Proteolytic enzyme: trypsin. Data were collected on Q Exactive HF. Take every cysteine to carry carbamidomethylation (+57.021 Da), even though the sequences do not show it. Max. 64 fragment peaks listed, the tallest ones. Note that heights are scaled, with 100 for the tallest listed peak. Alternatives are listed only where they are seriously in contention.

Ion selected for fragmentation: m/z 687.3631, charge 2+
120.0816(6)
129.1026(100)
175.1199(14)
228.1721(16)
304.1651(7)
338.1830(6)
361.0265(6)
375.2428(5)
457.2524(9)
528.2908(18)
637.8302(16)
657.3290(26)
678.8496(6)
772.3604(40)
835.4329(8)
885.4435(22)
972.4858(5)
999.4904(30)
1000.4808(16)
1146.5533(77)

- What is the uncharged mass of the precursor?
  1372.712 Da, i.e. (m/z − 1.00728) × 2.

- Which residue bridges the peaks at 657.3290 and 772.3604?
  Gap of 115.0314 observed, consistent with residue mass 115.0269 for aspartate (D).

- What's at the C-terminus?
  That is arginine (R).

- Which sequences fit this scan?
  VKFNLDEAPNAR, confident, 99%

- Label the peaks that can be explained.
  F immonium (120.0816) | y1 (175.1199) | b2 (228.1721) | b3 (375.2428) | y4 (457.2524) | y5 (528.2908) | y11^2+ (637.8302) | y6 (657.3290) | precursor-17^2+ (678.8496) | y7 (772.3604) | y8 (885.4435) | y9 (999.4904) | y10 (1146.5533)

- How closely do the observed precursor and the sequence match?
  The m/z calculates to 687.3622, so the error is +1.3 ppm.